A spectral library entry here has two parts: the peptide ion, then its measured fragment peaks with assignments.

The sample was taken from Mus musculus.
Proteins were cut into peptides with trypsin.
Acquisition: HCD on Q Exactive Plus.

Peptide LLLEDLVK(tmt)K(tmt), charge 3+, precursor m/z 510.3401
102.055(21) (imm E)
110.071(22)
120.081(59)
136.075(28)
156.123(21)
173.149(25)
175.156(18)
176.159(21)
188.159(19)
199.180(1000) (a2)
201.122(18) (DL-CO internal)
215.138(135) (LE-CO internal)
227.174(507) (b2)
229.118(19) (DL internal)
230.169(333) (cleaved tag)
243.133(105) (LE internal)
245.076(35) (ED internal)
248.180(52)
295.236(17)
340.258(22) (b3)
358.159(126) (LED internal)
367.269(227) (y2(2+))
376.274(226) (y1)
379.233(19)
416.300(18)
416.803(276) (y3(2+))
438.839(21)
443.248(18)
465.339(22)
471.243(27) (LLED internal)
472.844(37)
473.290(29)
473.345(566) (y4(2+))
489.357(18)
492.387(35)
530.359(29)
530.858(536) (y5(2+))
575.406(21)
576.407(29)
578.416(36)
586.374(84) (y6-H2O(2+))
594.877(38)
595.379(566) (y6(2+))
651.419(39)
651.921(633) (y7(2+))
676.475(19)
677.482(23)
685.442(18) (DLVK(tmt) internal)
708.462(67) (y8(2+))
733.531(40) (y2)
787.553(19)
788.557(28)
790.566(49)
903.585(25)
904.586(27)
905.592(42)
927.566(23)
1032.626(29)
1033.626(35)
1034.635(49)
1144.709(32)
1145.710(49)
1146.711(53)
1147.717(83)
Confidence: near certain, 99%

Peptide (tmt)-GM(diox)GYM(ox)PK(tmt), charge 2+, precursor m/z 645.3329
107.967(15)
176.159(24)
186.152(14)
188.159(31)
230.169(288) (cleaved tag)
248.180(12)
273.212(24)
287.190(24) (b1)
301.243(17)
376.274(55) (y1)
427.322(21)
430.285(18)
450.220(32) (b2)
471.311(49)
473.327(180) (y2)
479.247(15) (a3)
507.241(24) (b3)
556.363(43) (y3-CH4SO)
613.334(1000) (precursor-CH4SO(2+))
636.880(13)
637.825(24)
638.321(24)
642.309(240) (a4)
670.304(89) (b4)
725.349(24)
727.367(11)
753.340(63) (b5-CH4SO)
868.406(14)
889.046(15)
996.497(27)
1067.535(66)
1068.534(150)
1131.664(19)
1132.530(26)
1134.663(15)
Confidence: very likely, 90%